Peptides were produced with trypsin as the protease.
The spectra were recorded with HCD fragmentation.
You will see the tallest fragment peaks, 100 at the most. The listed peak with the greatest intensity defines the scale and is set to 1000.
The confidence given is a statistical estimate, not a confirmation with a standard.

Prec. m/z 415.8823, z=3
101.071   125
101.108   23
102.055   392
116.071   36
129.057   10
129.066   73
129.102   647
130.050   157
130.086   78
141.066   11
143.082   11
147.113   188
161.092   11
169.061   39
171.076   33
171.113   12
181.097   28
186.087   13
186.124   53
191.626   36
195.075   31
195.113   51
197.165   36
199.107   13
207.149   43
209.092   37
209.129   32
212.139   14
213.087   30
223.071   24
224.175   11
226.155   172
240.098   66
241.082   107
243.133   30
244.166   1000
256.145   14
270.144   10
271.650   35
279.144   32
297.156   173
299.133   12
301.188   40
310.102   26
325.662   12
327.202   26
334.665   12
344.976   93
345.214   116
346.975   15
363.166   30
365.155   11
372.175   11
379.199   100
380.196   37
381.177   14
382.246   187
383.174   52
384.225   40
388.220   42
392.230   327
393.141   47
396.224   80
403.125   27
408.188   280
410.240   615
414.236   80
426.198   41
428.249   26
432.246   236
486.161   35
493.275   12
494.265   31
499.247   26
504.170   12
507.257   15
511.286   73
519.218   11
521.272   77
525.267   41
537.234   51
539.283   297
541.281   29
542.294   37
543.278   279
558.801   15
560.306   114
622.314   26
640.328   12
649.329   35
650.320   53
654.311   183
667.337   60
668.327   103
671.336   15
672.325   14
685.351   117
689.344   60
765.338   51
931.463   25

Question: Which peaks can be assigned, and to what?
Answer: 147.113 y1 +K, 244.166 y2 +P, 345.214 y3 +T, 432.246 y4 +S, 560.306 y5 +Q, 689.344 y6 +E, 931.463 y8 +LE, 558.801 y10²⁺ +GK, 428.249 b4, 129.102 y1-H2O, 130.086 y1-NH3, 226.155 y2-H2O, 327.202 y3-H2O, 414.236 y4-H2O, 542.294 y5-H2O, 543.278 y5-NH3, 271.650 y5-H2O²⁺, 671.336 y6-H2O, 672.325 y6-NH3, 169.061 b2-H2O, 297.156 b3-H2O, 410.240 b4-H2O, 539.283 b5-H2O, 270.144 b5-H2O²⁺, 668.327 b6-H2O, 334.665 b6-H2O²⁺, 102.055 a1, 171.113 internal-TP-CO, 181.097 internal-TP-H2O, 186.124 internal-GK, 199.107 internal-TP, 243.133 internal-LE, 372.175 internal-LEE, 101.071 immonium Q, 101.108 immonium K

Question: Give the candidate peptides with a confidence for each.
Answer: EGKLEEQSTPK (very high)

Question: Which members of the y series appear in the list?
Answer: y1, y2, y3, y4, y5, y6, y8 and y10.